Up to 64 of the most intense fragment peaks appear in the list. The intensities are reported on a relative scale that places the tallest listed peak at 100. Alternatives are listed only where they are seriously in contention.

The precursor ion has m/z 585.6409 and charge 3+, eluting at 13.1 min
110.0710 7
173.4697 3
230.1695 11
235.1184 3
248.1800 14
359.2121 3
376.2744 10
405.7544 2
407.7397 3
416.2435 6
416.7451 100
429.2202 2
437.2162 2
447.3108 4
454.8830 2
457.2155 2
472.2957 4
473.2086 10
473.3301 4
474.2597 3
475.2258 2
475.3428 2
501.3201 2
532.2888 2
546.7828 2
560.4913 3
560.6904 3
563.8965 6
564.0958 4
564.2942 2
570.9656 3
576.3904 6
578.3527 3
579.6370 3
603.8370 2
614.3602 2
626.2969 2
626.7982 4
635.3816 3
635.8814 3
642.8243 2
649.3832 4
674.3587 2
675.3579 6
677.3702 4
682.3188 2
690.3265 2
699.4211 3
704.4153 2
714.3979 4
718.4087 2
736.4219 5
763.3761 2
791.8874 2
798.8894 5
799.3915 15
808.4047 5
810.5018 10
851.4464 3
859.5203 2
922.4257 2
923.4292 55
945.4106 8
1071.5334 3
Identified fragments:
376.2744,y1 +K(tmt)
475.3428,y2 +V
576.3904,y3 +T
810.5018,y5 +PH
405.7544,y5++
474.2597,y6++ +D(na)
532.2888,b4
808.4047,b6 +FE
945.4106,b7 +D(na)
690.3265,b11++
579.6370,precursor-H2O+++
110.0710,immonium H
230.1695,intact tag
Proposed sequence: (tmt)-GTGSFEDPHTVK(tmt) + a sodium ion in place of a proton (+21.982 Da) (site open) (about even, 40%)

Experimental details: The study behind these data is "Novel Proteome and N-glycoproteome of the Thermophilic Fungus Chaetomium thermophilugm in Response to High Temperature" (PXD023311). Taxonomy: Thermochaetoides thermophila. Sample details: strain: CGMCC 3.17990; material: mycelium; medium: CCM medium; time: 3 days growth; temperature: 30, 50 and 55 °C mixed in one TMT set; fraction: 11. Cleaved with trypsin. Measured on Q Exactive Plus (HCD).